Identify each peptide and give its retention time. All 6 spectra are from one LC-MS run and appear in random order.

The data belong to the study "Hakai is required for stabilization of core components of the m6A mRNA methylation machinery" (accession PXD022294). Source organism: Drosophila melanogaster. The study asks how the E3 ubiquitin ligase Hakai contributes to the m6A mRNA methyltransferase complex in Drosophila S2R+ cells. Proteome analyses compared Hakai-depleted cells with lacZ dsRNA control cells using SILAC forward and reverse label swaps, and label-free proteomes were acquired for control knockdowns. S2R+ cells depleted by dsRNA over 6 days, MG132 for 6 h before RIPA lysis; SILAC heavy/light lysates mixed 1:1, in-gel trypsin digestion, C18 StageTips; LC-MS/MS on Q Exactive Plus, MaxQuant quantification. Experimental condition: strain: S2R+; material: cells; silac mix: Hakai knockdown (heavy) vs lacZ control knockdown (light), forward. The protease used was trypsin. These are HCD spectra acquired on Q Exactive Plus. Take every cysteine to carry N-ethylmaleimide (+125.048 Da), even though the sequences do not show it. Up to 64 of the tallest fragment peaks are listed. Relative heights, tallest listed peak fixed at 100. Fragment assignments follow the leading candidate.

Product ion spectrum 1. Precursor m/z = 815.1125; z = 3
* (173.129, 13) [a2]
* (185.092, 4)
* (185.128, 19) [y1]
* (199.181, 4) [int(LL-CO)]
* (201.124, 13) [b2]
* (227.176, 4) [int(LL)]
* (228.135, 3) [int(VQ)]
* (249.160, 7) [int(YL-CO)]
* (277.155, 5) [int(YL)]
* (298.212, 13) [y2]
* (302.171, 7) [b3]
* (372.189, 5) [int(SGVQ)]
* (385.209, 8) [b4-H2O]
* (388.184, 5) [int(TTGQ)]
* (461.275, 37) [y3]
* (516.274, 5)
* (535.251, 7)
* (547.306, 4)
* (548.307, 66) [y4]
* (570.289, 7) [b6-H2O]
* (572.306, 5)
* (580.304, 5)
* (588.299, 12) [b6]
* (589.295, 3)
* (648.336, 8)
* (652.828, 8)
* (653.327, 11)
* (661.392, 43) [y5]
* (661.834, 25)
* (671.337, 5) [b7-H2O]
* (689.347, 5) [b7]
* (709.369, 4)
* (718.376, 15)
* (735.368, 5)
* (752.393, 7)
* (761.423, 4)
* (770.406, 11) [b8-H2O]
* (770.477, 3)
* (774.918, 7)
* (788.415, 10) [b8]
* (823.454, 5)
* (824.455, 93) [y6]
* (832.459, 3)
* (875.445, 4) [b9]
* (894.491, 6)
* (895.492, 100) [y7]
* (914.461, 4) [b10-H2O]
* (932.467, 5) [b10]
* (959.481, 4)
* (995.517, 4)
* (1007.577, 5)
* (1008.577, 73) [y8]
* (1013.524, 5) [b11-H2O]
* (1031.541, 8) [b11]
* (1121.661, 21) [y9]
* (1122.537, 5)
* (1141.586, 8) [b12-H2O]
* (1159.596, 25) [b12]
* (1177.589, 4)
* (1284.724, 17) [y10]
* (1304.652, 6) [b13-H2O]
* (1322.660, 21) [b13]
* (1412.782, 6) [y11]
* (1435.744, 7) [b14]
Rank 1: SLTTGQTVSGVQYLLAYLSYIR[+10.0083] - 99%
tR = 155.6 min

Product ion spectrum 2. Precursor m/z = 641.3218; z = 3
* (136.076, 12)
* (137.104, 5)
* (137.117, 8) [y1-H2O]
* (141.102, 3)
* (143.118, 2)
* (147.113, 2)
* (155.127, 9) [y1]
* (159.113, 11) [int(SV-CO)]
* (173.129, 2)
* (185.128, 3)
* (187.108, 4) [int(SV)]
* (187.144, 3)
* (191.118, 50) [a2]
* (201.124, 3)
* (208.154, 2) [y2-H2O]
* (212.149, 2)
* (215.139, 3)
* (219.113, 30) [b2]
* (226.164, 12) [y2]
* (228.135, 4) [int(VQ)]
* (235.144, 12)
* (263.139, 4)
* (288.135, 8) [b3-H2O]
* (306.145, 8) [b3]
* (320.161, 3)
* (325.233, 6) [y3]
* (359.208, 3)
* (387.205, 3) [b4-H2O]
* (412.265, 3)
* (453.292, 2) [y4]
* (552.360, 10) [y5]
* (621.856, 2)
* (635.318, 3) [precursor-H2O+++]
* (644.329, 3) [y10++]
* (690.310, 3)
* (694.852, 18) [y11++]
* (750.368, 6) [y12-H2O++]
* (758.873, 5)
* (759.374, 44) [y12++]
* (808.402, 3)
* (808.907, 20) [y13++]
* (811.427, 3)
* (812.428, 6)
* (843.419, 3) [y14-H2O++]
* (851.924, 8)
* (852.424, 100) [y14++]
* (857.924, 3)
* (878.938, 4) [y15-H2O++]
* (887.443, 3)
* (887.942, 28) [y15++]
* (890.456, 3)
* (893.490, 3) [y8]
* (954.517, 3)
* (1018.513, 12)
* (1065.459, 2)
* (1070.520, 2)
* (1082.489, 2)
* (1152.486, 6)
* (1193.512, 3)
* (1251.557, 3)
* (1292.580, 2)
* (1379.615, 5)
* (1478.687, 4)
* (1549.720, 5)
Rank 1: FASVETCR[+10.0083]PEDVQVAK[+8.0142] - 99%
tR = 79.5 min

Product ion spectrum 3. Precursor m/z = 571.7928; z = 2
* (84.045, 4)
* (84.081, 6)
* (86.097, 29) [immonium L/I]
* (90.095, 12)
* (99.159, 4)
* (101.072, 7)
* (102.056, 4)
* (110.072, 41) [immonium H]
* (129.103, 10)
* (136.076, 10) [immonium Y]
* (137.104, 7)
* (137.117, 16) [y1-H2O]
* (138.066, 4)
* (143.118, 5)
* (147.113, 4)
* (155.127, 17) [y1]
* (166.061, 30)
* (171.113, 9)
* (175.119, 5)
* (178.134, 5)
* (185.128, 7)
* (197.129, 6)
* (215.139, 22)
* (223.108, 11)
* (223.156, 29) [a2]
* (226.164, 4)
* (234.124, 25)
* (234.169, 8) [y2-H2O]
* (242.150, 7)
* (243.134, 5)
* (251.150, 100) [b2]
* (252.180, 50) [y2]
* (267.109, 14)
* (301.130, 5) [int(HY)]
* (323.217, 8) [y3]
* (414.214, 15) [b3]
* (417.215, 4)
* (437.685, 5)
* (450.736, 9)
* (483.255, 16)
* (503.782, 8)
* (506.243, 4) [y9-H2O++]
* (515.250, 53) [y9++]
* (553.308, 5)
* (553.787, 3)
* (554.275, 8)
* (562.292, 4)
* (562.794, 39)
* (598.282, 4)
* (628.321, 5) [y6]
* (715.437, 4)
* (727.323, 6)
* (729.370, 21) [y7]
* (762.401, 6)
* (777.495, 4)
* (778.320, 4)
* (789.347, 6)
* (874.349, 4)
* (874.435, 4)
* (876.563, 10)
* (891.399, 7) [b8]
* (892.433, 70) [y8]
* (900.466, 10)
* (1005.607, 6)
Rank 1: LHYTSSMAPK[+8.0142] - 99%
tR = 30.6 min

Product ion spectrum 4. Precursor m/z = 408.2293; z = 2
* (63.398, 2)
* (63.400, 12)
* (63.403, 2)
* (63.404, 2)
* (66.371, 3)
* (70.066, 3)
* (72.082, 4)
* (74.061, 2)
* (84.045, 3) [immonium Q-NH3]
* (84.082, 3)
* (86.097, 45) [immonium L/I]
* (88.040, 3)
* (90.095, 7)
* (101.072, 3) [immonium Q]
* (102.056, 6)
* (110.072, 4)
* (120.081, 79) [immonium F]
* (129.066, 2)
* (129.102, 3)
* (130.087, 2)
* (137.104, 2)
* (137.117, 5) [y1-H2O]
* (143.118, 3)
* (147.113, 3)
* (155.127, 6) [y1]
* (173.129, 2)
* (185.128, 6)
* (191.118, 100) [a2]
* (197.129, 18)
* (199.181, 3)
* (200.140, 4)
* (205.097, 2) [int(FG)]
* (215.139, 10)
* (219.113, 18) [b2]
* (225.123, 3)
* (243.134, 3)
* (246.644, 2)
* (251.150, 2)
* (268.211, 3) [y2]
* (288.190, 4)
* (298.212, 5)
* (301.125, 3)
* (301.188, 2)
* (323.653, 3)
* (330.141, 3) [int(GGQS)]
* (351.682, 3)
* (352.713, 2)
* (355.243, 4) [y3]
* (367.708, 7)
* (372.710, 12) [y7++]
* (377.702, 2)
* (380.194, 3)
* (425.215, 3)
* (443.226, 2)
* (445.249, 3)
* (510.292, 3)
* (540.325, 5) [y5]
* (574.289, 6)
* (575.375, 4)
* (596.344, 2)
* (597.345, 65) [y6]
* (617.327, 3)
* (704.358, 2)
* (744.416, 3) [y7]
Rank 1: AFGGQSLK[+8.0142] - 99%
tR = 29.9 min

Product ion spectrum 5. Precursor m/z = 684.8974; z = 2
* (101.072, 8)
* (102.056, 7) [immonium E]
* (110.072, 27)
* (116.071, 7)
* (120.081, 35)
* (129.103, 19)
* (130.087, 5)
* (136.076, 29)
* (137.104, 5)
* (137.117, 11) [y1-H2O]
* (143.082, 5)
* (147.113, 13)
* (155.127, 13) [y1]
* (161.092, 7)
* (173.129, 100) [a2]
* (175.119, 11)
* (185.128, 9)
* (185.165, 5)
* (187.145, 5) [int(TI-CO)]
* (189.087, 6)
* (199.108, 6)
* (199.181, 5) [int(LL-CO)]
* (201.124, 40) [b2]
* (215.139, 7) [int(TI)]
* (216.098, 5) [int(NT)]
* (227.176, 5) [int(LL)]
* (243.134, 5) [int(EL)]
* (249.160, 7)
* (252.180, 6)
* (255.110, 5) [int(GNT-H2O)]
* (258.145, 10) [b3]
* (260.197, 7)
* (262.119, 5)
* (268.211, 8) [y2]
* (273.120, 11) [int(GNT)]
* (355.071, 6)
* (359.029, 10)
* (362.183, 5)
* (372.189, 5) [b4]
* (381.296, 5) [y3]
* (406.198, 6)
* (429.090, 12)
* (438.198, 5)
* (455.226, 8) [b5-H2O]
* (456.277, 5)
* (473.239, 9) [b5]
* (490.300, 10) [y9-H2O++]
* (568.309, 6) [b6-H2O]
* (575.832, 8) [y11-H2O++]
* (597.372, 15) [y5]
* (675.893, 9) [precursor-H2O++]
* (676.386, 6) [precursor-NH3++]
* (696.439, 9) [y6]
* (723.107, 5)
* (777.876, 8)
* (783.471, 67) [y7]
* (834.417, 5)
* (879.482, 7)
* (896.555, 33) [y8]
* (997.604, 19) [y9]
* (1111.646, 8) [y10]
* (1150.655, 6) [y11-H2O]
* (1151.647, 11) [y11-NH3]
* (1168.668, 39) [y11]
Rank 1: SLGNTISVSELLK[+8.0142] - 99%
tR = 118.2 min

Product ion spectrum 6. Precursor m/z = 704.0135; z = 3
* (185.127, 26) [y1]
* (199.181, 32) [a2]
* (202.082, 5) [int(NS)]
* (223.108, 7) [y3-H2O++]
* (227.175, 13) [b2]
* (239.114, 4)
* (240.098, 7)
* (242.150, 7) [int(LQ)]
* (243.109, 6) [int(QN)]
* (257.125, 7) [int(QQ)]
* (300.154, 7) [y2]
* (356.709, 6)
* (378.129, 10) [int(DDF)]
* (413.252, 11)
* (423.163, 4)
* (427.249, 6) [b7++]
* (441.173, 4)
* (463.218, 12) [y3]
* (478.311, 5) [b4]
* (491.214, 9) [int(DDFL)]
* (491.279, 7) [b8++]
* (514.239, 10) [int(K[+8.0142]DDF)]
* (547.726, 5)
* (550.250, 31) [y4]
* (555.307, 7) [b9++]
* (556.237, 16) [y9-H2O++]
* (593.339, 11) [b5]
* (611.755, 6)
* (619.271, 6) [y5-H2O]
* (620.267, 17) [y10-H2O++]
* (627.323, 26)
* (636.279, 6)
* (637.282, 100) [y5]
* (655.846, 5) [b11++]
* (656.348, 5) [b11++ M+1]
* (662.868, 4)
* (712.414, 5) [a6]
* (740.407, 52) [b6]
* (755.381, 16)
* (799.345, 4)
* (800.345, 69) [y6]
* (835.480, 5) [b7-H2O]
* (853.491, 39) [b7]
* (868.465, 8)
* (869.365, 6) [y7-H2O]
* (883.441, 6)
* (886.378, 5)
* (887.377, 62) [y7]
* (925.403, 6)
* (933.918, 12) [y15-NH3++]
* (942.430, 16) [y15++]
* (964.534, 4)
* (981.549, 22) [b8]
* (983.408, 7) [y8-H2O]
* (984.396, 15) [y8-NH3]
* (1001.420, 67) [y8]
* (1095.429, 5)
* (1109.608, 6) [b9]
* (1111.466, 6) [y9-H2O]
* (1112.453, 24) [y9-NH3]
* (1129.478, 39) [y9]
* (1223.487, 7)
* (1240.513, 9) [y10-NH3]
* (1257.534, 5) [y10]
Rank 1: LLK[+8.0142]DDFLQQNSYSSYDR[+10.0083] - 99%
tR = 88.8 min